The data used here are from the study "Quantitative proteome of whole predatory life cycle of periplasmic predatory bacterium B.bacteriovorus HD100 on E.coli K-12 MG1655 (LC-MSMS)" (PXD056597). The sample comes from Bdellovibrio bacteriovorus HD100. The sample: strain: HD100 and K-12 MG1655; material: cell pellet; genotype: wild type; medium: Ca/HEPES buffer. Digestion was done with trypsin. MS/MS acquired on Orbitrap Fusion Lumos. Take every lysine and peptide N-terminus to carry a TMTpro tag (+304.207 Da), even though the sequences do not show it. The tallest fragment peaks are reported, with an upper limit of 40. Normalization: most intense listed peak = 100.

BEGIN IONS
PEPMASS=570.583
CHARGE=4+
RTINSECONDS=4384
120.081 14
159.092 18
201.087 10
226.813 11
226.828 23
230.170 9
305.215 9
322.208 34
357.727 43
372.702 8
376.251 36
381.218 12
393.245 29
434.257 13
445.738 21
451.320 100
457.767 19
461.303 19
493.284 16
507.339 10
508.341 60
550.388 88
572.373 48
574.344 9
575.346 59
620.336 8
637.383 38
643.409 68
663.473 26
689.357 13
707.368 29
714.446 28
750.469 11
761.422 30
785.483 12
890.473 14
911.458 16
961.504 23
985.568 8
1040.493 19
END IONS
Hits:
1. APVAAAEASDATSGLIVK - 0.99
Modifications: only the fixed ones; Formula: C88[13C]14H173N21[15N]4O32; Calculated monoisotopic mass: 2278.3030 Da; Protein match: Outer membrane protein assembly factor BamA (Bd1493, Q6MMX9); Position in protein: 34-51; Protein's organism: Bdellovibrio bacteriovorus; Neutral mass: 2278.303 Da; Residues whose order the peaks leave open: P2-V3, E7-A8, S9-L15
Assignments: y(1) at 451.320, y(2) at 550.388, b(4) at 643.409, b(3) at 572.373, b(1) at 376.251, b(5) at 714.446, y(3) at 663.473, b(6) at 785.483, whole tag at 305.215, b(8) at 985.568
Probably mixed in: GVNWEALEGK/3 at m/z 570.99, with b(2) at 461.303, y(2) at 508.341, b(3) at 575.346, y(3) at 637.383, y(4) at 750.469, b(4) at 761.422, b(5) at 890.473, b(6) at 961.504